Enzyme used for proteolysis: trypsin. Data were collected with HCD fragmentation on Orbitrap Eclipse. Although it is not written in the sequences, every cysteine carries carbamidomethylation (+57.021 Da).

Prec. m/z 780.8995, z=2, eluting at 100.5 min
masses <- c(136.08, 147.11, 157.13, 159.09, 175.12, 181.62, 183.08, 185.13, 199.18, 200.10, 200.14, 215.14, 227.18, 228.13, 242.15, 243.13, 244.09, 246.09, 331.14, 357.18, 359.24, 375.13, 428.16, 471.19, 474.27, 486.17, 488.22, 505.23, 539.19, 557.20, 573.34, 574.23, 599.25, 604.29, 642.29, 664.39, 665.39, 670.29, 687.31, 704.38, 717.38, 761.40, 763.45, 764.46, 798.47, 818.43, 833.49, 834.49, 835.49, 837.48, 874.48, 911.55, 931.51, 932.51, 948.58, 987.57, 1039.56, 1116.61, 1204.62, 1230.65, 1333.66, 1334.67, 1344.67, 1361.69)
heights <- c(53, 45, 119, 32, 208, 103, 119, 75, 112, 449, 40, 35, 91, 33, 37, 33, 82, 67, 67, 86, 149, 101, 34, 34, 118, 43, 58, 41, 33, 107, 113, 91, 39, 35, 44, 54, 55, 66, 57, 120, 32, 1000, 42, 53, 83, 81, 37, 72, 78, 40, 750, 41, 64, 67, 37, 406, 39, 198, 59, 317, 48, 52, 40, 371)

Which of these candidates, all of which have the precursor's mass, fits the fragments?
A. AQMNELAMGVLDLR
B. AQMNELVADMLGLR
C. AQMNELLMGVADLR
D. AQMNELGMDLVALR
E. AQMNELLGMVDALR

Option E, AQMNELLGMVDALR. A count of matched b and y ions gives 10 for A, 11 for B, 13 for C, 11 for D and 15 for E.

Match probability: 99%
Assignments: AL-CO internal = 157.13; y1 = 175.12; b2-NH3 = 183.08; AL internal = 185.13; LL-CO internal = 199.18; b2 = 200.10; EL-CO internal = 215.14; LL internal = 227.18; EL internal = 243.13; NE internal = 244.09; MN internal = 246.09; b3 = 331.14; NEL internal = 357.18; y3 = 359.24; MNE internal = 375.13; b4-NH3 = 428.16; y4 = 474.27; MNEL internal = 488.22; b5-NH3 = 557.20; y5 = 573.34; b5 = 574.23; b6-NH3 = 670.29; b6 = 687.31; y6 = 704.38; y7 = 761.40; y8 = 874.48; y9 = 987.57; y10 = 1116.61; y11 = 1230.65; y12-NH3 = 1344.67; y12 = 1361.69